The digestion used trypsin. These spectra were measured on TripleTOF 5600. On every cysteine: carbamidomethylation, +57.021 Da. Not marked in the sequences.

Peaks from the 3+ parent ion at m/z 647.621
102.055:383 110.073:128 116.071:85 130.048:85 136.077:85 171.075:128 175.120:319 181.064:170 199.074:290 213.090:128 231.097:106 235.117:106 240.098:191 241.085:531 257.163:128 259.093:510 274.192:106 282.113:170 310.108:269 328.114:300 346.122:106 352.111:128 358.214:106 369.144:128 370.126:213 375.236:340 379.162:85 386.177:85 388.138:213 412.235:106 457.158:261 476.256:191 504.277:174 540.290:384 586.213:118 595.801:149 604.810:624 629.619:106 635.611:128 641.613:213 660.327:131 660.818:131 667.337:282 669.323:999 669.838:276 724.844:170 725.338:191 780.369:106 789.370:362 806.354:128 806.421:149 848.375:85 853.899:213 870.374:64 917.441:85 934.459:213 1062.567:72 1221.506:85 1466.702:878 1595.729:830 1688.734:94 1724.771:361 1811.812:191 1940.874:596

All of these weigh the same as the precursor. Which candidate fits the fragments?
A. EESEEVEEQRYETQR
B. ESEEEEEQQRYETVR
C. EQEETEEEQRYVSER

Option B, ESEEEEEQQRYETVR.

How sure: near certain, 99%
Annotated peaks: 102.055: a1; 136.077: Y immonium; 175.120: y1; 199.074: b2-H2O; 213.090: int. ET-H2O; 231.097: int. ET; 257.163: y2-NH3; 259.093: int. EE; 274.192: y2; 328.114: b3-H2O; 346.122: b3; 358.214: y3-NH3; 370.126: int. EEE-H2O; 375.236: y3; 388.138: int. EEE; 457.158: b4-H2O; 476.256: y7^2; 504.277: y4; 540.290: y8^2; 595.801: y9-H2O^2; 604.810: y9^2; 641.613: parent-H2O^3; 660.327: y10-H2O^2; 660.818: y10-NH3^2; 667.337: y5; 669.323: y10^2; 724.844: y11-H2O^2; 725.338: y11-NH3^2; 789.370: y12-H2O^2; 806.421: y6-NH3; 853.899: y13-H2O^2; 934.459: y7-NH3; 1466.702: y11; 1595.729: y12; 1724.771: y13; 1811.812: y14